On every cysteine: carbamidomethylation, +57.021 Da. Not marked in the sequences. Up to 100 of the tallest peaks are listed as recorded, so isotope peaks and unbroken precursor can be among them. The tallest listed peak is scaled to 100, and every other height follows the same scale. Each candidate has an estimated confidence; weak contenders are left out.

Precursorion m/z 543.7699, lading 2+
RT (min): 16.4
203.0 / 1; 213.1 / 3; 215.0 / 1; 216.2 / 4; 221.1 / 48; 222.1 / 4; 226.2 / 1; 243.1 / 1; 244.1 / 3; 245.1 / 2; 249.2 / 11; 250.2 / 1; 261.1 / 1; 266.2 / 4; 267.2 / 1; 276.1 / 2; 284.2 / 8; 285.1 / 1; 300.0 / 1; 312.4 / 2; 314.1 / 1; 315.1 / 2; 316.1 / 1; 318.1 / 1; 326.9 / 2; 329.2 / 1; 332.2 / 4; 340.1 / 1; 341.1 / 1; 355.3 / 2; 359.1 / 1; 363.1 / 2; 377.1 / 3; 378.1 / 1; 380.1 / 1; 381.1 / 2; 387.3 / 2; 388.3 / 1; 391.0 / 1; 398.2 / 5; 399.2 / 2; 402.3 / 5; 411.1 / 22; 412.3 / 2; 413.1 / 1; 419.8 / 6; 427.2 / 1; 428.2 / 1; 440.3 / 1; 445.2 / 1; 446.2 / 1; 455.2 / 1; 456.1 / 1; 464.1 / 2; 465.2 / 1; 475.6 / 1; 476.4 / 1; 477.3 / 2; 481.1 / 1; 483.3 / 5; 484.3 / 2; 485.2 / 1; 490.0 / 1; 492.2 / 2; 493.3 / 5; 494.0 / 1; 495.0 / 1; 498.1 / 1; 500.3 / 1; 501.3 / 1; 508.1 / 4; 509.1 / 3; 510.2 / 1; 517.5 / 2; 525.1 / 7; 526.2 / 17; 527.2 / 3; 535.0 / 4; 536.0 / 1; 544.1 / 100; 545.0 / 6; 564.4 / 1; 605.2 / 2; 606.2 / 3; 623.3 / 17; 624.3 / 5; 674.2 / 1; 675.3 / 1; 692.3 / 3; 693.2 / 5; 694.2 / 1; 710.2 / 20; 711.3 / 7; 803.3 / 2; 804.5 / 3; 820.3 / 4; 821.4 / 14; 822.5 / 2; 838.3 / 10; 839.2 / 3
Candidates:
#1 TFQSPQNHK | very strong, 99%
Molecular formula: C47H71N15O15 | Error: -0.1 ppm | Share of listed intensity explained: 48% | Taxon: Bacillus subtilis | Measured neutral mass: 1085.525 Da
Interpreted peaks: y2 284.2 | y3 398.2 | y4 526.2 | y5 623.3 | y6 710.2 | y7 838.3 | y7++ 419.8 | y8++ 493.3 | b2 249.2 | b3 377.1 | b7 803.3 | y6-H2O 692.3 | y6-NH3 693.2 | y7-NH3 821.4 | b3-H2O 359.1 | b4-H2O 446.2 | a2 221.1 | y7-H2O++ or y7-NH3++ 411.1 | precursor-H2O++ 535.0 | b3 isotope 378.1 | y4 isotope 527.2 | y5 isotope 624.3 | y6-NH3 isotope 694.2 | y6 isotope 711.3 | y7-NH3 isotope 822.5 | y7 isotope 839.2

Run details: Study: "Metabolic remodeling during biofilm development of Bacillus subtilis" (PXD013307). Organism of origin: Bacillus subtilis subsp. subtilis NCIB 3610 = ATCC 6051 = DSM 10. The protein sample was treated with trypsin for digestion. Method used for fragmentation: HCD. Fragment tolerance: 0.5 m/z.